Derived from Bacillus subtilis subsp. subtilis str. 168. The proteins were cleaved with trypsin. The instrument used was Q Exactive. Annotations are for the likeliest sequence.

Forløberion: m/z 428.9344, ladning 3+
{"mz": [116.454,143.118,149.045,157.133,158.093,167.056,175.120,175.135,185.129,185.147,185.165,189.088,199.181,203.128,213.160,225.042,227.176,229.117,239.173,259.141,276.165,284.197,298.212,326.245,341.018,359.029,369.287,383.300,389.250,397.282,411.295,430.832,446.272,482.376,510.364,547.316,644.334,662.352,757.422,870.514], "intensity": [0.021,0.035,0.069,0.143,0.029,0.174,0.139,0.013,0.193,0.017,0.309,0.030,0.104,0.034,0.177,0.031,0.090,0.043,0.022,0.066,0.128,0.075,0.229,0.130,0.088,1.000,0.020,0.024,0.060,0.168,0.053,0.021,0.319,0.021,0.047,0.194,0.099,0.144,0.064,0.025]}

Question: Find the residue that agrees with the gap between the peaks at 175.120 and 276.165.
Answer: A residue mass of 101.048, that of threonine (T), matches the observed gap of 101.045.

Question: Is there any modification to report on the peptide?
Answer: No, none.

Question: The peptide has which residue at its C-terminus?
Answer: It is arginine (R).

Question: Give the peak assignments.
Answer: y1 (175.120), y2 (276.165), y3 (389.250), y4 (446.272), y5 (547.316), y6 (662.352), b2 (213.160), b3 (326.245), b4 (397.282), b5 (510.364), y1-NH3 (158.093), y2-NH3 (259.141), y6-H2O (644.334), y7-H2O (757.422), y8-H2O (870.514), a2 (185.165), a4 (369.287), internal-LA-CO (157.133), internal-LA (185.129), internal-LL-CO (199.181), internal-LL (227.176), internal-ID (229.117), internal-LLA (298.212), internal-LLAL (411.295)

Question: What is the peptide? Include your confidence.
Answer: VLLALIDTGLTR, firm

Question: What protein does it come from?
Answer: Adenylosuccinate lyase (purB, P12047), residues 357 to 368.

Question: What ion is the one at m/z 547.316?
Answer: For m/z 547.316, the assignment is y5: the last 5 residues (TGLTR), charge 1+.

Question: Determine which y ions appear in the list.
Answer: y1, y2, y3, y4, y5 and y6.